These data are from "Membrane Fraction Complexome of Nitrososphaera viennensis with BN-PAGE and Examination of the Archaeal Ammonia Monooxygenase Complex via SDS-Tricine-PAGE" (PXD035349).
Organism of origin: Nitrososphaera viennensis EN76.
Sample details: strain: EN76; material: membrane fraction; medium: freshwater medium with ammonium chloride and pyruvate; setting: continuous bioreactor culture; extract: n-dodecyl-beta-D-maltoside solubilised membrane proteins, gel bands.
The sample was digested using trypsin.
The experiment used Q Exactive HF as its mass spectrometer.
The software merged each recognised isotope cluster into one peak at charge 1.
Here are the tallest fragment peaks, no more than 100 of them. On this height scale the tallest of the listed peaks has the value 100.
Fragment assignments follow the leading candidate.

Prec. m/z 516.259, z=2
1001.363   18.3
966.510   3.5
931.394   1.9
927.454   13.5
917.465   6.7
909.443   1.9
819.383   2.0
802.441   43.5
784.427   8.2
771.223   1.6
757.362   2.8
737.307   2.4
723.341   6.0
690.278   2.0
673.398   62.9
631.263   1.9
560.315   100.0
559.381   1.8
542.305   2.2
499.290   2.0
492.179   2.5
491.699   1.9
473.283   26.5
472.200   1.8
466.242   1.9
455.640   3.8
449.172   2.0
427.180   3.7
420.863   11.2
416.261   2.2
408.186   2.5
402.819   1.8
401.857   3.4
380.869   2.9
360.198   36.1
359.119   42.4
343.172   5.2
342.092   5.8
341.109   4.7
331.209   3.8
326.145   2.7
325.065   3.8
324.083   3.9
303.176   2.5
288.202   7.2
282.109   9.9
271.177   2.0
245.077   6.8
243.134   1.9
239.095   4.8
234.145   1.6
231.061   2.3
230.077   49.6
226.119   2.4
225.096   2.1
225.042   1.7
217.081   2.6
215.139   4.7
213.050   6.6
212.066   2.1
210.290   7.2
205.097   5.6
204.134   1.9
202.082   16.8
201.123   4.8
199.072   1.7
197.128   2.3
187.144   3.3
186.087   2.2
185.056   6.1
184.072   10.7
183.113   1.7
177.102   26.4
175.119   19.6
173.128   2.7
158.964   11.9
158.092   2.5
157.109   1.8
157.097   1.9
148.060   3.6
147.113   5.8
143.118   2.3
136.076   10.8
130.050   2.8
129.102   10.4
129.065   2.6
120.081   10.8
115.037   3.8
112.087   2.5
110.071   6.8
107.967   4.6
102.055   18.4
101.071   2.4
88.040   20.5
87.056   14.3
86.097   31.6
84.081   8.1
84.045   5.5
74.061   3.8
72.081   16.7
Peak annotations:
175.119	y1
303.176	y2
360.198	y3
473.283	y4
560.315	y5
673.398	y6
802.441	y7
917.465	y8
230.077	b2
359.119	b3
472.200	b4
157.109	y1-H2O
158.092	y1-NH3
343.172	y3-NH3
542.305	y5-H2O
784.427	y7-H2O
212.066	b2-H2O
213.050	b2-NH3
341.109	b3-H2O
342.092	b3-NH3
87.056	a1
202.082	a2
173.128	LS-CO internal
183.113	LS-H2O internal
186.087	GQ internal
201.123	LS internal
215.139	EL-CO internal
217.081	DE-CO internal
243.134	EL internal
245.077	DE internal
84.045	imm(E-H2O)
86.097	imm(L/I)
88.040	imm(D)
101.071	imm(Q)
102.055	imm(E)
112.087	imm(R-NH3)
Putative peptide: NDELSIGQR
Match probability: 99%
Modified residues: none; Calculated mass: 1030.5043 Da; Explained intensity: 64%; Protein's organism: Nitrososphaera viennensis; Precursor neutral mass: 1030.503 Da; Order taken from the database: none